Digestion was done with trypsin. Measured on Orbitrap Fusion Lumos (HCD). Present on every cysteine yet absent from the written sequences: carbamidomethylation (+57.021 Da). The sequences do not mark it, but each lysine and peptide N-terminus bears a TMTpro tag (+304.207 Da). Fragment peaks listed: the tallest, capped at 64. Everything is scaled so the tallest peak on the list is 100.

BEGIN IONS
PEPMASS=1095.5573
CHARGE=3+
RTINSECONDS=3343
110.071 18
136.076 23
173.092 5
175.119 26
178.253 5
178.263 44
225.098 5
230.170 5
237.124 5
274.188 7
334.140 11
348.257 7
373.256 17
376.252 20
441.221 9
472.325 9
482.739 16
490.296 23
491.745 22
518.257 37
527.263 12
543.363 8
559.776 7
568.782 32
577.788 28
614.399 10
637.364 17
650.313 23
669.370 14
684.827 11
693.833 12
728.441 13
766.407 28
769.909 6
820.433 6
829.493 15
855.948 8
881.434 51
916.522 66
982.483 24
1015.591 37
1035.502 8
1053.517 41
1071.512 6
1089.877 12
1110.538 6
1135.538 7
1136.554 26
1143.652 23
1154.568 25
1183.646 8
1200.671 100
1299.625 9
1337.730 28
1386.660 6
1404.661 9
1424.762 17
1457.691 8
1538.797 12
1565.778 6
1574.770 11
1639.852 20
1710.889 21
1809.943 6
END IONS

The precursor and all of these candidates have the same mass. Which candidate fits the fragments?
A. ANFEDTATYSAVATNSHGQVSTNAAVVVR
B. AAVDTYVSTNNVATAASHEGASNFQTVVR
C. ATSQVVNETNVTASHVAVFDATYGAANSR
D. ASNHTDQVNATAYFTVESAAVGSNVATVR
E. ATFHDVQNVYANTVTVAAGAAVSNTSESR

A = ANFEDTATYSAVATNSHGQVSTNAAVVVR. Matched b and y ions per candidate: 33 for A, 4 for B, 3 for C, 3 for D and 3 for E.

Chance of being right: 99%
Marked peaks: y12 (1200.671); y9 (916.522); b5 (881.434); b7 (1053.517); y10 (1015.591); b4 (766.407); y13 (1337.730); b8-H2O (1136.554); y1 (175.119); b8 (1154.568); b6 (982.483); immonium Y (136.076); b2 (490.296); y11 (1143.652); y17 (1710.889); y16 (1639.852); b1 (376.252); immonium H (110.071); b3 (637.364); y3 (373.256); y14 (1424.762); y8 (829.493); y13++ (669.370); y7 (728.441); parent-NH3+++ (1089.877); y15 (1538.797); b12 (1574.770); y6 (614.399); y4 (472.325); b9-H2O (1299.625); b10 (1404.661); b11-H2O (1457.691); y5 (543.363); b7-H2O (1035.502); y17++ (855.948); y12-NH3 (1183.646); b19++ (1135.538); y2 (274.188); a1 (348.257); b18++ (1071.512); y15++ (769.909); b10-H2O (1386.660); y16++ (820.433); internal SH (225.098); internal TA (173.092)